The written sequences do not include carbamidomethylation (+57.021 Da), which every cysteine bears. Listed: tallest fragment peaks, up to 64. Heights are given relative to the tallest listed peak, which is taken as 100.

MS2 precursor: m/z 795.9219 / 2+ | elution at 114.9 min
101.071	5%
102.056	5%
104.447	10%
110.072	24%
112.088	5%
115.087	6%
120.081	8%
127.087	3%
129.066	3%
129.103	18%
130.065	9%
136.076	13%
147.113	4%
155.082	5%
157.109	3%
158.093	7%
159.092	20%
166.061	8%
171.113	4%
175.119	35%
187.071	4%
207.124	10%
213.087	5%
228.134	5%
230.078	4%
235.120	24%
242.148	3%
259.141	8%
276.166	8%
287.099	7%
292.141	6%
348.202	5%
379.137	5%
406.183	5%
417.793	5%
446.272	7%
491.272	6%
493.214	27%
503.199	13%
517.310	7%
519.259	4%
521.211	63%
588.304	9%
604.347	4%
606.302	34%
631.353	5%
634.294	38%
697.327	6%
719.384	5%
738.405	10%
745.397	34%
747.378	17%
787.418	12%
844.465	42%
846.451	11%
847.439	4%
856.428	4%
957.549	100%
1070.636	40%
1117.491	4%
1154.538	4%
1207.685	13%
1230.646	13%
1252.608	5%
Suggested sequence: DGGGPHILVNNAGITR (99%)
Modifications: none; Formula: C67H111N23O22; Theoretical neutral mass: 1589.8274 Da; Bonds covered: 13 of 15; Neutral mass: 1589.829 Da; Order taken from the database: G13-I14
Identified fragments:
* 957.55 = y9
* 521.21 = b6
* 844.47 = y8
* 1070.64 = y10
* 634.29 = b7
* 175.12 = y1
* 745.40 = y7
* 606.30 = a7
* 493.21 = a6
* 110.07 = Imm-H
* 235.12 = int PH
* 747.38 = b8
* 503.20 = b6-H2O
* 1207.69 = y11
* 787.42 = prec-NH3++
* 846.45 = b9
* 738.41 = y15++
* 207.12 = int PH-CO
* 259.14 = y2-NH3
* 276.17 = y2
* 158.09 = y1-NH3
* 446.27 = y4
* 517.31 = y5
* 287.10 = b4
* 292.14 = int GPH
* 631.35 = y6
* 719.38 = a8
* 348.20 = int PHI
* 101.07 = int AG-CO
* 112.09 = Imm-R-NH3
* 155.08 = int GP
* 604.35 = y11++
* 230.08 = b3
* 171.11 = int GI
* 129.07 = int AG
* 127.09 = int GP-CO
* 157.11 = y1-H2O
* 242.15 = int AGI

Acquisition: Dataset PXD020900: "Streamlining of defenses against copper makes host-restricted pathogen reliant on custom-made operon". Source species: Bordetella bronchiseptica. The protease here was trypsin. Which instrument? Q Exactive.